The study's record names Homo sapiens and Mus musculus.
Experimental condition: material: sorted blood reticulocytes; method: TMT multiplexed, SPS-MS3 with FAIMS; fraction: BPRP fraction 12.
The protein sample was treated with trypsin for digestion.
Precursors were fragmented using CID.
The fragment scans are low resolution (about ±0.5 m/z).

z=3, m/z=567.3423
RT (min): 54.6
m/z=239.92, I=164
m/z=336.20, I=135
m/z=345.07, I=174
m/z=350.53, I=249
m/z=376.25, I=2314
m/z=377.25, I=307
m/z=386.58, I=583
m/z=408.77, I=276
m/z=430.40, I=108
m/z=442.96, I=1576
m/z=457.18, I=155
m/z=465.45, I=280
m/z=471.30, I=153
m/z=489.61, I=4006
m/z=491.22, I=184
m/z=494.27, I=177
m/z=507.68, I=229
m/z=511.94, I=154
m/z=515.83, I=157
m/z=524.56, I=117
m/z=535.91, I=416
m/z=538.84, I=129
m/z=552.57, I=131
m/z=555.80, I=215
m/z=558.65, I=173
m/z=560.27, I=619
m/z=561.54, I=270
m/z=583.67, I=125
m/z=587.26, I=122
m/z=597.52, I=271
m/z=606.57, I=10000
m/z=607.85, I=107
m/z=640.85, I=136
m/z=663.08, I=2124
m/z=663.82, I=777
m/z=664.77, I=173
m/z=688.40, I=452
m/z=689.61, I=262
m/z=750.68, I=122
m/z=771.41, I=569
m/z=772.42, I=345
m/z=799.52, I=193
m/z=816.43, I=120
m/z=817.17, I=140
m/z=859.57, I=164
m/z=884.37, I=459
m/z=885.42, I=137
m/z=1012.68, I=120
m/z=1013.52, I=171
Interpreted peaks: 376.25: y1, 408.77: y5²⁺, 442.96: b7²⁺, 465.45: y6²⁺, 489.61: y2, 560.27: y3, 597.52: b10-H2O²⁺, 606.57: b10²⁺, 663.08: b11²⁺, 688.40: y4, 771.41: b6, 772.42: b6 M+1, 884.37: b7, 885.42: b7 M+1
Call: (tmt)-DAVNAAIQQAIK(tmt)
Confidence: secure
PTMs: a TMT 6/10/11-plex tag on the N-terminus and a TMT 6/10/11-plex tag on K12
Error: +1.0 ppm
Bonds covered: 6 of 11
Neutral mass: 1699.005 Da
Stretches of unproven order: D1-A6